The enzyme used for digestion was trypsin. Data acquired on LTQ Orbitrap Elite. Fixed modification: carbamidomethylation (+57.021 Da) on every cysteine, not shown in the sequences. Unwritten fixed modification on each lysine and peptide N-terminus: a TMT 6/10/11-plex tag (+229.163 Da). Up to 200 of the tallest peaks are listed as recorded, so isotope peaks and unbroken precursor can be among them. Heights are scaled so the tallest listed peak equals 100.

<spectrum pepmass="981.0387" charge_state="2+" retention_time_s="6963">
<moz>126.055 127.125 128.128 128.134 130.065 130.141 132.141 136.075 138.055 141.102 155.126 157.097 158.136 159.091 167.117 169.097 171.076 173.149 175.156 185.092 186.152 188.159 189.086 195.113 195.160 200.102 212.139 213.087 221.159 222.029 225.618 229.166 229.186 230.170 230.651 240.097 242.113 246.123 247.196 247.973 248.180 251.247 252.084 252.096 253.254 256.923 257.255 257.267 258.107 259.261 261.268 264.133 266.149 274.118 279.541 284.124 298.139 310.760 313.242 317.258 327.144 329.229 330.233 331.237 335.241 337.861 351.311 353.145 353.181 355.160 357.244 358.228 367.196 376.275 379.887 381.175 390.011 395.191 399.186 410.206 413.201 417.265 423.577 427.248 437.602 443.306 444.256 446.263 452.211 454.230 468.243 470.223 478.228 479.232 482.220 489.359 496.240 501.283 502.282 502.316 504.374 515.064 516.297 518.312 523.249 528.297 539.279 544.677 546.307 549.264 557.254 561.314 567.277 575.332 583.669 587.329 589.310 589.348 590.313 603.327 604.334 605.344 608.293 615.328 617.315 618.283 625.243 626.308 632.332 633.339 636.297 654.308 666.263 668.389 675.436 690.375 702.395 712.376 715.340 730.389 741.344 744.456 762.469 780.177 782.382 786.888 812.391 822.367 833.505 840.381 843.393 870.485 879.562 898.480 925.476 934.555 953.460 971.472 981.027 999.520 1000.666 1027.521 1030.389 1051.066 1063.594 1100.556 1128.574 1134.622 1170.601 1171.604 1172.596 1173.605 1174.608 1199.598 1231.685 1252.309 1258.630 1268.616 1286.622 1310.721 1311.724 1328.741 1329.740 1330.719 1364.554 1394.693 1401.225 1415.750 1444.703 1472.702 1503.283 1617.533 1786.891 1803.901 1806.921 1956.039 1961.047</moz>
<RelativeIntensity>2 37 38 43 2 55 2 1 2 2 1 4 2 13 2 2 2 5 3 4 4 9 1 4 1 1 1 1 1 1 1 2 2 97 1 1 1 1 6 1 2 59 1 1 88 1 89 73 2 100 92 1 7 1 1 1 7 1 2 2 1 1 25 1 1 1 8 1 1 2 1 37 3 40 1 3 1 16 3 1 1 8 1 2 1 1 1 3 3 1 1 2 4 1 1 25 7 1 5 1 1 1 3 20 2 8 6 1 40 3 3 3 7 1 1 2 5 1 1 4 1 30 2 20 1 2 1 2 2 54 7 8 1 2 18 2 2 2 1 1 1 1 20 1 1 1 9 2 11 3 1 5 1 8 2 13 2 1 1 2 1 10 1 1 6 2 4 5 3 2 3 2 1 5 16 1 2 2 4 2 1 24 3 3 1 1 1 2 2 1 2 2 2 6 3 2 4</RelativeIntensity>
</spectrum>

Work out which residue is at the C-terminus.
Residue: lysine (K).

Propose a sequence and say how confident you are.
* QSTSPPAETASWLK 99%

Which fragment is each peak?
y1	376.275
y2	489.359
y3	675.436
y4	762.469
y5	833.505
y6	934.555
y7	1063.594
y8	1134.622
y9	1231.685
y10	1328.741
b1	358.228
b3	546.307
b4	633.339
b5	730.389
b7	898.480
b8	1027.521
b9	1128.574
b10	1199.598
y4-H2O	744.456
y10-H2O	1310.721
b2-H2O	427.248
b3-H2O	528.297
b4-H2O	615.328
b5-H2O	712.376
b11-H2O	1268.616
a1	330.233
a2	417.265
a3	518.312
a4	605.344
a5	702.395
a7	870.485
a10	1171.604
internal-PPA	266.149
internal-PAE	298.139
internal-SPPA	353.181
internal-PPAE	395.191
internal-PAET	399.186
internal-PAETA	470.223
internal-PPAET	496.240
internal-PAETAS	557.254
internal-PPAETA	567.277
W immonium	159.091
cleaved tag	230.170
reporter	127.125
reporter	128.128
reporter	128.134
reporter	130.141
a1 iso1	331.237
y10-H2O iso1	1311.724
y10 iso1	1329.740

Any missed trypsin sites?
It has none.

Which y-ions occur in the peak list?
y1, y2, y3, y4, y5, y6, y7, y8, y9 and y10.

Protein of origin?
Reticulon-like protein (MGAL_10B026016, A0A8B6EAE0), residues 130 to 143.